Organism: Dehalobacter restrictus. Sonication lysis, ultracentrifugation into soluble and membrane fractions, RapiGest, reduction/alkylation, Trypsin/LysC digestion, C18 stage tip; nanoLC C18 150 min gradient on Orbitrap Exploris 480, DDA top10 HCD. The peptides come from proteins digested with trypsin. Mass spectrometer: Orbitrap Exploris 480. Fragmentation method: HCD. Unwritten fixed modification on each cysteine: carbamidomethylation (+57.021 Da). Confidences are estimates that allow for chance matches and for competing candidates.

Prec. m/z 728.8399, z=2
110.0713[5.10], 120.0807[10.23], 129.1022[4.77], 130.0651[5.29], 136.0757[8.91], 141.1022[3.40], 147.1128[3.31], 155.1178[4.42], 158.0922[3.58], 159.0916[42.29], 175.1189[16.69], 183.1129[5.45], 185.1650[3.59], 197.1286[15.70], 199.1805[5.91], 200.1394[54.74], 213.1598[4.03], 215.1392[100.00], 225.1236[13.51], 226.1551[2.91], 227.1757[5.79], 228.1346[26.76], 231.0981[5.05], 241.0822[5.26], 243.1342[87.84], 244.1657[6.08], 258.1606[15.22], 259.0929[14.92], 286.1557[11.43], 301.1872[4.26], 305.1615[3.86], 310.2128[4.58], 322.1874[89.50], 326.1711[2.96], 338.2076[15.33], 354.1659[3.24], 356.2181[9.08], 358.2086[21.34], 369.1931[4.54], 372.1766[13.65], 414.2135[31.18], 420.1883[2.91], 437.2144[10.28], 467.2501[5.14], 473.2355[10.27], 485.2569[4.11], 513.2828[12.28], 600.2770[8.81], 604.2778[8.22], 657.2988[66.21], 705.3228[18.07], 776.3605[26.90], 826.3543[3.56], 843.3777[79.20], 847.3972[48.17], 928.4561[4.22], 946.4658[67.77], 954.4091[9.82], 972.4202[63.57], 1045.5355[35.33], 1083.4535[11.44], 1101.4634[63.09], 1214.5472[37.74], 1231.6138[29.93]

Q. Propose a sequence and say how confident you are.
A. ELLEEWGYDFR
How sure: 0.99
Could also be: -

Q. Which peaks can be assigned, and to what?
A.
| m/z | ion |
|---|---|
| 175.1189 | y1 |
| 322.1874 | y2 |
| 437.2144 | y3 |
| 600.2770 | y4 |
| 657.2988 | y5 |
| 843.3777 | y6 |
| 972.4202 | y7 |
| 1101.4634 | y8 |
| 1214.5472 | y9 |
| 243.1342 | b2 |
| 356.2181 | b3 |
| 485.2569 | b4 |
| 158.0922 | y1-NH3 |
| 305.1615 | y2-NH3 |
| 420.1883 | y3-NH3 |
| 826.3543 | y6-NH3 |
| 954.4091 | y7-H2O |
| 1083.4535 | y8-H2O |
| 225.1236 | b2-H2O |
| 338.2076 | b3-H2O |
| 467.2501 | b4-H2O |
| 215.1392 | a2 |
| 199.1805 | int. LL-CO |
| 227.1757 | int. LL |
| 231.0981 | int. EE-CO |
| 241.0822 | int. EE-H2O |
| 259.0929 | int. EE |
| 354.1659 | int. LEE-H2O |
| 372.1766 | int. LEE |
| 120.0807 | immonium F |
| 136.0757 | immonium Y |
| 159.0916 | immonium W |

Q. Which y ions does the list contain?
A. y1, y2, y3, y4, y5, y6, y7, y8 and y9.

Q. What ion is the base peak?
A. It is a2 at m/z 215.1392: the first 2 residues (EL), charge 1+, minus CO.